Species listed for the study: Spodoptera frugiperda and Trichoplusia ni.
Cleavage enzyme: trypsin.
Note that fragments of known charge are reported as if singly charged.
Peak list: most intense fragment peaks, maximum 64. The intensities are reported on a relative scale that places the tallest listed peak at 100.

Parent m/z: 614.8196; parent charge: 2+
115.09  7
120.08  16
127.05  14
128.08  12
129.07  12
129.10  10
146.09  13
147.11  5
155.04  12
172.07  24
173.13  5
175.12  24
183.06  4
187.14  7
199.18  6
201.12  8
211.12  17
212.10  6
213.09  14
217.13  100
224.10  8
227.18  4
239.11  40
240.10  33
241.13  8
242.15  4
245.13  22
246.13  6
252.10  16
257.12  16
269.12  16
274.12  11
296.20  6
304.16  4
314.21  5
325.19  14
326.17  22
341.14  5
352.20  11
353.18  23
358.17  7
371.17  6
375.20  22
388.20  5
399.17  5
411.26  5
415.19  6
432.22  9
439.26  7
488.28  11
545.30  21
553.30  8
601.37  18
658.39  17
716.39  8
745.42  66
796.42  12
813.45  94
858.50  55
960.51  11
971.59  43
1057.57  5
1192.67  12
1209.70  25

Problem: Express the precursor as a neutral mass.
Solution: 1227.625 Da, i.e. (m/z − 1.00728) × 2.

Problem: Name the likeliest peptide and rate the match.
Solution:
1. GNPFPDLLNNK [very high]

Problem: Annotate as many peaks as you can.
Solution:
147.11 y1 +K
375.20 y3 +NN
488.28 y4 +L
601.37 y5 +L
716.39 y6 +D
813.45 y7 +P
960.51 y8 +F
1057.57 y9 +P
172.07 b2 +GN
269.12 b3 +P
129.10 y1-18
358.17 y3-17
796.42 y7-17
155.04 b2-17
252.10 b3-17
399.17 b4-17
241.13 a3
326.17 internal-PDL
439.26 internal-PDLL
553.30 internal-PDLLN
120.08 imm. F